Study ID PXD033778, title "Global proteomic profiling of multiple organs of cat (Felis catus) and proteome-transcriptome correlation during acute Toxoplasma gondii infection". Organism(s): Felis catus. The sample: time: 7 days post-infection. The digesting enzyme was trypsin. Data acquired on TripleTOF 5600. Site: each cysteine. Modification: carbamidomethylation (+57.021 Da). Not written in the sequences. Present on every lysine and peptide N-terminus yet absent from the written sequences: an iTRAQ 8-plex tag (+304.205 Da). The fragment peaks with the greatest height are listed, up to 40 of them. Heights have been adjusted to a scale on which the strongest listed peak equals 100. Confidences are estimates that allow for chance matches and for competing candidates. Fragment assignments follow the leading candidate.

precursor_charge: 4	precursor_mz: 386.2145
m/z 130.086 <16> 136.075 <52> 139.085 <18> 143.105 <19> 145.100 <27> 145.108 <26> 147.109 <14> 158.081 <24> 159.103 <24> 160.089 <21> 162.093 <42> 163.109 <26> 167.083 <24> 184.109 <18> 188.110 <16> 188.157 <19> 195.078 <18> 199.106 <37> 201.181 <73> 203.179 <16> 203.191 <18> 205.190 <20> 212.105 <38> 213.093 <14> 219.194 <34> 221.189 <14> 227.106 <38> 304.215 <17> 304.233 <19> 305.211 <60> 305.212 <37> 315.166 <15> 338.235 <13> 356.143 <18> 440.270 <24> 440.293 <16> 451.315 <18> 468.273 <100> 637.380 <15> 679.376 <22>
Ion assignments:
mz,ion
451.315,y(1) +K
637.380,y(3) +EG
468.273,b(1) +Y
679.376,b(3) +PN
136.075,Imm-Y
305.212,cleaved tag
Rank 1: YPNPEEGK
Estimated confidence: 0.95
Modifications: only the fixed ones
Monoisotopic mass: 1540.8347 Da
Error: -3.7 ppm
Cleavages seen: 4 of 7
Species: Felis catus